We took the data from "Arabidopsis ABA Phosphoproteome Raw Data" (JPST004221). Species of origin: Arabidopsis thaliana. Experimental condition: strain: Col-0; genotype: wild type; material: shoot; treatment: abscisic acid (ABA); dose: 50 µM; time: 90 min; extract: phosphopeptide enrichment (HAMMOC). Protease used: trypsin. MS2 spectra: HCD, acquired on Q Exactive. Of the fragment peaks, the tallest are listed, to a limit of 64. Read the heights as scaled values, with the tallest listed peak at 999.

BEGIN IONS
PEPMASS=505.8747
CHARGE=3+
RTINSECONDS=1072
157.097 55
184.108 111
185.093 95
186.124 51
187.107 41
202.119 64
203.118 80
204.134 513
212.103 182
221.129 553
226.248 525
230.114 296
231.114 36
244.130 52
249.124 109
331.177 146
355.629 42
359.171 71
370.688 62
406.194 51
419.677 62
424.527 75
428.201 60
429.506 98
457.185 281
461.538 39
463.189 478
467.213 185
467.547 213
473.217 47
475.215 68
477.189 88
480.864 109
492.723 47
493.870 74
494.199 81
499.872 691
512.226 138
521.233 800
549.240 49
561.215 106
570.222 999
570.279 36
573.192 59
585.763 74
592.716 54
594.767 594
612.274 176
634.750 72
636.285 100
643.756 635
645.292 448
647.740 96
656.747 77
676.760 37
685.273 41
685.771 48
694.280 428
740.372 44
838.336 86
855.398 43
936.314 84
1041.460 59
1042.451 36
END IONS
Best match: GATFGEDKHS(ph)SDGK (prob. 95%)
Formula: C59H91N18O27P
Theoretical neutral mass: 1514.6039 Da
Error: -1.1 ppm
Bond coverage: 9 of 13
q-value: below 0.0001
Neutral mass: 1514.602 Da
Order not fixed by the main ion series: G1-A2, G5-E6, S11-D12, G13-K14
Peaks accounted for:
- 186.124: y2-H2O
- 187.107: y2-NH3
- 202.119: a3
- 204.134: y2
- 212.103: b3-H2O
- 221.129: internal-TF-CO
- 230.114: b3
- 231.114: internal-TF-H2O
- 244.130: internal-DK
- 249.124: internal-TF
- 355.629: y6++
- 359.171: b4-H2O
- 370.688: y7-H3PO4++
- 406.194: y4
- 419.677: y7++
- 428.201: y8-H3PO4++
- 429.506: y11+++
- 463.189: y12+++
- 473.217: prec-H3PO4+++
- 475.215: y5-H3PO4
- 477.189: y8++
- 492.723: y9-H3PO4++
- 499.872: prec-H2O+++
- 521.233: y10-H3PO4++
- 561.215: y10-H2O++
- 570.222: y10++
- 573.192: y5
- 594.767: y11-H3PO4++
- 612.274: y6-H3PO4
- 634.750: y11-H2O++
- 643.756: y11++
- 645.292: y12-H3PO4++
- 647.740: b12-H2O++
- 656.747: b12++
- 685.273: y12-H2O++
- 685.771: y12-NH3++
- 694.280: y12++
- 740.372: y7-H3PO4
- 855.398: y8-H3PO4
- 1041.460: y10-H3PO4